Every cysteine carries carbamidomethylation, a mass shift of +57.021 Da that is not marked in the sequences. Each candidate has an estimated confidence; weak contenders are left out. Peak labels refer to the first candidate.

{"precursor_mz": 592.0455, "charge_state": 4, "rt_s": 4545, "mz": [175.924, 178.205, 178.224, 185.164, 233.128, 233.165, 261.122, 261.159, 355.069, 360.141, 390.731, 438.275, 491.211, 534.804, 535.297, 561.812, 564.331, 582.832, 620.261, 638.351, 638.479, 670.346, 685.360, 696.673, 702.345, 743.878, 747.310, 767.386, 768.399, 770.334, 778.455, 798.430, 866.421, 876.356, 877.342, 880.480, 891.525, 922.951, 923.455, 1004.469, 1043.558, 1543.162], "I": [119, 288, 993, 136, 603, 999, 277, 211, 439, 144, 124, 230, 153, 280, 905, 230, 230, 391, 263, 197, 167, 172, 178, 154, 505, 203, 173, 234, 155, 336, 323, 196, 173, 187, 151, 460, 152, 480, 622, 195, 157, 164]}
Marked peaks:
mz,ion
438.275,y3+
638.351,y5+
767.386,y6+
880.480,y7+
561.812,y8++
922.951,y14++
1004.469,y15++
702.345,y16+++
261.159,b2+
233.165,a2+
360.141,internal TEE
491.211,internal PYTE
620.261,internal PYTEE
923.455,y14++ 13C
Top hit: FIPYTEEFSEK[GG]LEAEYKK
Chance of being right: 90%
Modifications: a diglycine remnant of ubiquitin on K11 | Elemental formula: C110H161N23O35 | Precursor mass error: +0.1 ppm | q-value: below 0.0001 | Protein: SEC23-interacting protein (SEC23IP, Q9Y6Y8) | Measured neutral mass: 2364.153 Da

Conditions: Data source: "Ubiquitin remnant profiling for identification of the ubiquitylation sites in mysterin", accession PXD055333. Derived from Homo sapiens. Sample details: strain: HEK293T; material: cells; genotype: mysterin wild type overexpression; extract: K-ε-GG ubiquitin remnant peptide enrichment. Proteins were subjected to digestion with trypsin. Measured on Orbitrap Fusion Lumos (HCD).